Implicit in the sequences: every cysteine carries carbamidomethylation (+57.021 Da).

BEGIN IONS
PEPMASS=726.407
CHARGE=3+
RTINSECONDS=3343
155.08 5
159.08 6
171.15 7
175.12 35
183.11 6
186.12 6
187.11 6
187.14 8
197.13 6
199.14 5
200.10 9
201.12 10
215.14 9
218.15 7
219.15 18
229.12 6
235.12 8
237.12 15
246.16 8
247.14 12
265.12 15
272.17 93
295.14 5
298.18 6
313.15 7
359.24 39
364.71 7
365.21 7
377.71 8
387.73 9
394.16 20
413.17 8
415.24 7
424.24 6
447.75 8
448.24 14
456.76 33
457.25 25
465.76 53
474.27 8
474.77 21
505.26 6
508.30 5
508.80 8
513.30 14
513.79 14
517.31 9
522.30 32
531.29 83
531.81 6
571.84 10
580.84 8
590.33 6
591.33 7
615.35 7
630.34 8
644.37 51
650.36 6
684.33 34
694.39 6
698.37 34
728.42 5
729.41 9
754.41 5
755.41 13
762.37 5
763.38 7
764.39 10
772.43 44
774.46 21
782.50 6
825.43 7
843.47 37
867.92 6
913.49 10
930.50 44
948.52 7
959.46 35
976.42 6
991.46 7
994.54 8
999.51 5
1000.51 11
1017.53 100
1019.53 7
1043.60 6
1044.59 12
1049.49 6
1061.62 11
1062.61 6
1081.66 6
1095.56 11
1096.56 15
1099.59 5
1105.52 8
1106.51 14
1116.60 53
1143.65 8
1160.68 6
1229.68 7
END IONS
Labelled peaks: 175.12 is y1 | 246.16 is y2 | 359.24 is y3 | 474.27 is y4 | 531.29 is y5 | 644.37 is y6 | 772.43 is y7 | 843.47 is y8 | 930.50 is y9 | 1017.53 is y10 | 1116.60 is y11 | 1229.68 is y12 | 615.35 is y12++ | 424.24 is b8++ | 948.52 is b9 | 474.77 is b9++ | 1160.68 is b11 | 580.84 is b11++ | 755.41 is y7-NH3 | 377.71 is y7-H2O++ | 999.51 is y10-H2O | 1000.51 is y10-NH3 | 630.34 is b6-NH3 | 728.42 is b7-H2O | 729.41 is b7-NH3 | 364.71 is b7-H2O++ | 365.21 is b7-NH3++ | 1043.60 is b10-H2O | 1044.59 is b10-NH3 | 522.30 is b10-H2O++ | 1143.65 is b11-NH3 | 571.84 is b11-H2O++ | 694.39 is b14-H2O++ | 159.08 is int. SA | 171.15 is int. VV-CO | 183.11 is int. VT-H2O | 186.12 is int. GK | 187.11 is int. VS | 187.14 is int. TI-CO | 197.13 is int. TI-H2O | 199.14 is int. VV | 200.10 is int. AQ | 201.12 is int. VT | 215.14 is int. TI | 229.12 is int. DI | 235.12 is int. PH
Best match: QGKPHVVTTIVSSAQLGDIAR 0.99
Elemental formula: C94H161N29O30
Share of listed intensity explained: 52%
Cleavages seen: 13 of 20
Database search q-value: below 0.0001
Protein's organism: Myxococcus xanthus
Observed mass: 2176.199 Da

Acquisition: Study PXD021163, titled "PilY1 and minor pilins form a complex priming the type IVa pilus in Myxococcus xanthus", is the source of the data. Species: Myxococcus xanthus DK 1622. The sample: strain: DK1622 derivative. The enzyme used for digestion was trypsin. Spectrometer: Q Exactive.